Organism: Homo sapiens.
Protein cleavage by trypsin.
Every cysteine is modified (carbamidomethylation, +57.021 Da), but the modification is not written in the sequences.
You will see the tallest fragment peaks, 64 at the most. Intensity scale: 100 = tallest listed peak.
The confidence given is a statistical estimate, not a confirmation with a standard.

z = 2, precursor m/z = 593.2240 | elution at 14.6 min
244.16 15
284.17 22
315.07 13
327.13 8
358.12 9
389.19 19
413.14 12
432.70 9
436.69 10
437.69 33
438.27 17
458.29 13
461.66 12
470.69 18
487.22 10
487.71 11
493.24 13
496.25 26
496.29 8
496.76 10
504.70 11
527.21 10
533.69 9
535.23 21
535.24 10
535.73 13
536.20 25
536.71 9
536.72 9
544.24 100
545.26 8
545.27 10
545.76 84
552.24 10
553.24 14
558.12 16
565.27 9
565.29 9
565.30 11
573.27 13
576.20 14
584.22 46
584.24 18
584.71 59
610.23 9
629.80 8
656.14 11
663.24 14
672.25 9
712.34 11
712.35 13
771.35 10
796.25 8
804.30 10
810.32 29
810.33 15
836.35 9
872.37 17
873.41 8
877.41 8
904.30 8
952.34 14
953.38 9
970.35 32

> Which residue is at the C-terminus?
Residue: lysine (K).

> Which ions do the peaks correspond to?
284.17 y2 +HK
496.25 y4 +PD
663.24 y5 +S(ph)
810.32 y6 +F
970.35 y7 +C
536.20 y8^2 +T
565.27 y5-H3PO4
712.34 y6-H3PO4
872.37 y7-H3PO4
952.34 y7-H2O
436.69 y7-H3PO4^2
487.22 y8-H3PO4^2
358.12 b3-H2O
804.30 b7-H3PO4
544.24 precursor-H3PO4^2
584.22 precursor-H2O^2
584.71 precursor-NH3^2
315.07 int FS(ph)

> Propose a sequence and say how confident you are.
NTCFS(ph)PDHK - 99%

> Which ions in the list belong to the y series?
y2, y4, y5, y6, y7 and y8.

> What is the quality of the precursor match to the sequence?
That is an error of +1.1 ppm, since the calculated m/z is 593.2234.

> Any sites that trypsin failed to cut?
Zero.